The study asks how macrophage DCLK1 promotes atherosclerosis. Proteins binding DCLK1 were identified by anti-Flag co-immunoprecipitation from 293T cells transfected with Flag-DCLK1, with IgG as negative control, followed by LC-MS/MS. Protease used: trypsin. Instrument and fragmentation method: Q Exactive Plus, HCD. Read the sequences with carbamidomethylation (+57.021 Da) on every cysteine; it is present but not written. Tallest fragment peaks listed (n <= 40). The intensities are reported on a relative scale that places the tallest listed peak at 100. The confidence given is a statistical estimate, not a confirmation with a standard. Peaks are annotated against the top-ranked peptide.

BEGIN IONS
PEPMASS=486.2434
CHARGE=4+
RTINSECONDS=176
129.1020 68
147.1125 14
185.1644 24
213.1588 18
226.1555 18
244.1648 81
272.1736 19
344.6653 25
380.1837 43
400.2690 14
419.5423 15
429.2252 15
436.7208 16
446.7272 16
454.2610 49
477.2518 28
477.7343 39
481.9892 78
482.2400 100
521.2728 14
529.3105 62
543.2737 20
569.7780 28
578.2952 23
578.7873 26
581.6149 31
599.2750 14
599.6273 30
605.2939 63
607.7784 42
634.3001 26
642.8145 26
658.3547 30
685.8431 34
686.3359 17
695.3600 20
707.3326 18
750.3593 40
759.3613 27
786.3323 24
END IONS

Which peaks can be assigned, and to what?
y1 (147.1125) | y2 (244.1648) | y3 (400.2690) | y4 (529.3105) | y5 (658.3547) | y11²⁺ (685.8431) | y12²⁺ (750.3593) | y13³⁺ (543.2737) | y14³⁺ (581.6149) | y15³⁺ (605.2939) | b9²⁺ (521.2728) | b10²⁺ (578.2952) | b11²⁺ (642.8145) | b12²⁺ (707.3326) | y1-H2O (129.1020) | y2-H2O (226.1555) | b10-NH3²⁺ (569.7780) | b11-NH3²⁺ (634.3001) | precursor-NH3⁴⁺ (481.9892) | precursor-NH3⁴⁺ isotope (482.2400)

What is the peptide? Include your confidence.
#1 KADKESRPENEEERPK (90%)

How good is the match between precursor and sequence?
The calculated m/z comes out at 486.2461, for an error of -5.5 ppm.

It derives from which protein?
Protein XRP2 (RP2, O75695), residues 10 to 25.